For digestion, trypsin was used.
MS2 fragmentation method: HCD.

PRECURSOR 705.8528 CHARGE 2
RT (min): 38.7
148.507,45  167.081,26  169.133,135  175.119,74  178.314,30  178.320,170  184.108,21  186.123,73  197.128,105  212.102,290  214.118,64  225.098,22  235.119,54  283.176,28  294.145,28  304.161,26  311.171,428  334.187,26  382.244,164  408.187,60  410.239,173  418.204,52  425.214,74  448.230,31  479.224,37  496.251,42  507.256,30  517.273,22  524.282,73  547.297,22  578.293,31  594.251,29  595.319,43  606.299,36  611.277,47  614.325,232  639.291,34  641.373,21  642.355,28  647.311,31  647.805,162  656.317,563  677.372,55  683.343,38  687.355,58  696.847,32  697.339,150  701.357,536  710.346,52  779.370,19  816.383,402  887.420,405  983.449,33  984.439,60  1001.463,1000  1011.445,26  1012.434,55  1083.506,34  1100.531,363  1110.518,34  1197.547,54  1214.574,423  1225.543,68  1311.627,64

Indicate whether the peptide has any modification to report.
None to report.

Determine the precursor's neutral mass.
The calculation (m/z − 1.00728) × 2 returns 1409.691 Da.

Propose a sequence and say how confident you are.
VPNVNADSPVNER (prob. 99%)

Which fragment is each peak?
169.13 a2 | 175.12 y1 | 184.11 internal PN-28 | 186.12 internal NV-28 | 197.13 b2 | 212.10 internal PN | 214.12 internal NV | 283.18 a3 | 294.15 b3-17 | 304.16 y2 | 311.17 b3 | 382.24 a4 | 410.24 b4 | 418.20 y3 | 425.21 internal PNVN | 496.25 internal PNVNA | 507.26 b5-17 | 517.27 y4 | 524.28 b5 | 578.29 b6-17 | 595.32 b6 | 611.28 internal PNVNAD | 614.33 y5 | 647.31 y12-18^2 | 647.81 y12-17^2 | 656.32 y12^2 | 683.34 y6-18 | 696.85 prec-18^2 | 697.34 prec-17^2 | 701.36 y6 | 710.35 b7 | 779.37 b8-18 | 816.38 y7 | 887.42 y8 | 983.45 y9-18 | 984.44 y9-17 | 1001.46 y9 | 1083.51 y10-17 | 1100.53 y10 | 1197.55 y11-17 | 1214.57 y11 | 1311.63 y12

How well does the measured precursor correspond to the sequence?
The computed m/z is 705.8522; the error is therefore +0.8 ppm.

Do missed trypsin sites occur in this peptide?
No missed cleavages.